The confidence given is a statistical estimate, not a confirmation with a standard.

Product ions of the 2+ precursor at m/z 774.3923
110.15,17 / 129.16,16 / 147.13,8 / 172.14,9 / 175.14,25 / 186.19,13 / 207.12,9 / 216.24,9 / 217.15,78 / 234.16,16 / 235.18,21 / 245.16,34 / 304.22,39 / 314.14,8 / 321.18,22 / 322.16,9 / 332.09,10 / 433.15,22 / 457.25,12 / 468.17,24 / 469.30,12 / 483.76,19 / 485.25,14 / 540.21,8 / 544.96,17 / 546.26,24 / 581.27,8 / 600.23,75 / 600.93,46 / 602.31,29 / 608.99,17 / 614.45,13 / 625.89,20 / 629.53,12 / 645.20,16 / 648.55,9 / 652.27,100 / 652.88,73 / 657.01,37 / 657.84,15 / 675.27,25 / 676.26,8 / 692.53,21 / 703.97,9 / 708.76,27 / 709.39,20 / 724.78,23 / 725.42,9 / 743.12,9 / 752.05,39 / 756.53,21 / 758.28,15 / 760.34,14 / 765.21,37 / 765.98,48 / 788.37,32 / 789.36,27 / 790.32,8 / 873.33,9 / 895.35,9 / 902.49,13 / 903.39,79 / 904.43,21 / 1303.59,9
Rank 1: MLSQK(cam)DLEIEER (high)
Mods: carbamidomethylation on K5
Elemental formula: C64H110N18O24S
Matched intensity: 44%
Bond coverage: 10 of 11
Precursor neutral mass: 1546.770 Da
Labelled peaks: 175.14 [y1], 433.15 [y3], 546.26 [y4], 675.27 [y5], 788.37 [y6], 903.39 [y7], 544.96 [y8^2], 608.99 [y9^2], 1303.59 [y10], 652.27 [y10^2], 708.76 [y11^2], 245.16 [b2], 332.09 [b3], 645.20 [b5], 760.34 [b6], 873.33 [b7], 314.14 [b3-H2O], 217.15 [a2], 304.22 [y2 or a3], 765.21 [p-H2O^2], 676.26 [y5 M+1], 904.43 [y7 M+1]

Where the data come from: The sample derives from Mus musculus. Experimental condition: material: cells; treatment: bait: wild-type EGFP-ANKRD11. Enzymatic digestion was performed using trypsin. Fragment ions were generated by HCD. Fragment masses are of low resolution, good to about 0.5 m/z.